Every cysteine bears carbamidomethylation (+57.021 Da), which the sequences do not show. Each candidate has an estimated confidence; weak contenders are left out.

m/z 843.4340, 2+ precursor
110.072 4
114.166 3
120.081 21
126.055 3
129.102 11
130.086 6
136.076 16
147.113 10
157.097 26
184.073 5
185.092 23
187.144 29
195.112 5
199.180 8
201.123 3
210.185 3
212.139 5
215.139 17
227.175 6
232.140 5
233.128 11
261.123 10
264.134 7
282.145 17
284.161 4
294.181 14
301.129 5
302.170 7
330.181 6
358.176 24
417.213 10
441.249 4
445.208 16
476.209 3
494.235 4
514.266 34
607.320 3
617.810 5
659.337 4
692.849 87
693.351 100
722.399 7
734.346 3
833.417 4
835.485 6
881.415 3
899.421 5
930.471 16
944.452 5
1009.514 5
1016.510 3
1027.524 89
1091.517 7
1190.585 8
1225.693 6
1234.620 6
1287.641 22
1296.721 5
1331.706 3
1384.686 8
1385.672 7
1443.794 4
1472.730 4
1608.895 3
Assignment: TISPPYPPGSTFFFK (secure, 99%)
Formula: C84H116N16O21; Explained intensity: 82%; Protein match: tRNA ligase, phosphodiesterase, fungi (A0A0F7SFJ2); Location: 357-371; Measured neutral mass: 1684.853 Da; Order not shown by the fragments: T1-I2, G9-F12
Interpreted peaks: 693.351 y12++ M+1, 1027.524 y9, 692.849 y12++, 514.266 y9++, 187.144 a2, 157.097 int(SP-CO), 358.176 int(PPY), 185.092 int(SP), 1287.641 y11, 120.081 Imm-F, 215.139 b2, 282.145 int(SPP), 445.208 int(SPPY), 136.076 Imm-Y, 930.471 y8, 294.181 y2, 129.102 y1-H2O, 233.128 int(PY-CO), 417.213 y7++, 147.113 y1, 261.123 int(PY), 1190.585 y10, 1384.686 y12, 264.134 int(SPP-H2O), 302.170 b3, 130.086 y1-NH3, 195.112 int(PP), 1009.514 y9-H2O, 659.337 b6, 833.417 y7, 441.249 y3, 284.161 b3-H2O, 201.123 int(IS)

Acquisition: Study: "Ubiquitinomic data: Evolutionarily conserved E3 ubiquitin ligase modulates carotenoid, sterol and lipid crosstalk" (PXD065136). The sample material stems from Phaffia rhodozyma. The sample: strain: CBS 6938; genotype: wild type; material: cells; time: 12 h culture; extract: K-ε-GG ubiquitin remnant peptide enrichment. Enzymatic digestion was performed using trypsin. Fragmentation was carried out by HCD, with Q Exactive HF-X as the instrument.